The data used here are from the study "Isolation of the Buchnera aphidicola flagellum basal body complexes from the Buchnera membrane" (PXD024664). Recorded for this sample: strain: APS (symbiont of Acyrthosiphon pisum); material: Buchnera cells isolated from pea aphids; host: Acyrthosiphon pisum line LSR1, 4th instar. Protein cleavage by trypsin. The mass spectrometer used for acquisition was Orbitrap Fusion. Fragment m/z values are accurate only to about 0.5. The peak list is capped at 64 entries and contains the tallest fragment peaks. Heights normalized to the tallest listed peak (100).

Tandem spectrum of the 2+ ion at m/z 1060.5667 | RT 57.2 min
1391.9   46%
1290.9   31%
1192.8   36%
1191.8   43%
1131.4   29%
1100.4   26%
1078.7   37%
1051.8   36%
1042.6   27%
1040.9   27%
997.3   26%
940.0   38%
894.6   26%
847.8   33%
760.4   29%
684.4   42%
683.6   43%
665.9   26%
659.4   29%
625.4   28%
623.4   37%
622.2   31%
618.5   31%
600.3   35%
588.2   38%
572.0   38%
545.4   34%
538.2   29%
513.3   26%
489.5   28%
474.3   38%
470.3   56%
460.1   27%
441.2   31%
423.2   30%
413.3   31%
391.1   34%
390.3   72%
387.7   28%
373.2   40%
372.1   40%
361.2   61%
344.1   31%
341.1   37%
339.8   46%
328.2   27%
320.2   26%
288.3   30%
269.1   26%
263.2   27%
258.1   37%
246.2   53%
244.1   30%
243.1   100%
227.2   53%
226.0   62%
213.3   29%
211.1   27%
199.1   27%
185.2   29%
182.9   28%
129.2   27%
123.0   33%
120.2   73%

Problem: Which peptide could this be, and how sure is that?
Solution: QNFPELTVLSQFEIIDVK (very strong, 98%)

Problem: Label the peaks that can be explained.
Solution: 120.2 is immonium F, 129.2 is y1-H2O, 243.1 is b2, 246.2 is y2, 361.2 is y3, 372.1 is b3-H2O, 390.3 is b3, 470.3 is b4-NH3, 474.3 is y4, 1042.6 is b9, 1051.8 is parent-H2O^2, 1078.7 is y9, 1191.8 is y10, 1192.8 is y10+i, 1290.9 is y11, 1391.9 is y12

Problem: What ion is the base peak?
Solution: The ion at m/z 243.1 is b2, corresponding to the first 2 residues (QN), charge 1+.

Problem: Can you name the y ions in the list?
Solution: y2, y3, y4, y9, y10, y11 and y12.

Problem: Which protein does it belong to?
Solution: Flagellar biosynthesis protein FlhA (flhA, P57335), residues 668 to 685.